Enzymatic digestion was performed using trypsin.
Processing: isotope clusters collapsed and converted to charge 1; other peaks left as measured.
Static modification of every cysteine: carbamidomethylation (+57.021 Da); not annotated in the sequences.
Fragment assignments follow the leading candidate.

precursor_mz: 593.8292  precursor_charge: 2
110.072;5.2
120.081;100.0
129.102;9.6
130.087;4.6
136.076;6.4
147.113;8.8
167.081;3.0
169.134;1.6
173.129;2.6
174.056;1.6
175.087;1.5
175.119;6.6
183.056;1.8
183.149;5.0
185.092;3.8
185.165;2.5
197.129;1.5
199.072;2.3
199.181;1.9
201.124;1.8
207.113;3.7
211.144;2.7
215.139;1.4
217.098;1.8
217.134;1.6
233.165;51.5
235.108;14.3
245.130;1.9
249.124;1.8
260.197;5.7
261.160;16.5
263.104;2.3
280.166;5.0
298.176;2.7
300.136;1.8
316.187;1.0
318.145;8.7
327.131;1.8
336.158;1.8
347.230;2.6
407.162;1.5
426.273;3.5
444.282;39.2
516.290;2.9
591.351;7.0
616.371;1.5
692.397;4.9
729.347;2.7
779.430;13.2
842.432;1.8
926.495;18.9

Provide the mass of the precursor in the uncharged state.
From (m/z − 1.00728) × 2 we get 1185.644 Da.

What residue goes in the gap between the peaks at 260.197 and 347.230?
With a residue mass of 87.032, serine (S) matches the gap of 87.033.

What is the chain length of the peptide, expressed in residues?
10 amino acid residues.

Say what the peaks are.
mz,ion
147.113,y1 +K
260.197,y2 +L
347.230,y3 +S
444.282,y4 +P
591.351,y5 +F
692.397,y6 +T
779.430,y7 +S
926.495,y8 +F
261.160,b2 +FL
129.102,y1-H2O
130.087,y1-NH3
426.273,y4-H2O
233.165,a2
167.081,internal PS-H2O
173.129,internal SL-CO
185.092,internal PS
201.124,internal SL
207.113,internal FS-CO
217.098,internal FS-H2O
217.134,internal FP-CO
235.108,internal FS
245.130,internal FP
249.124,internal TF
280.166,internal PSL-H2O
298.176,internal PSL
318.145,internal FST-H2O
336.158,internal FST
120.081,immonium F

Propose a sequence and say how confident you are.
FLFSTFPSLK, probability 99%

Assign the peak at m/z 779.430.
That peak, m/z 779.430, is y7: the last 7 residues (STFPSLK), charge 1+.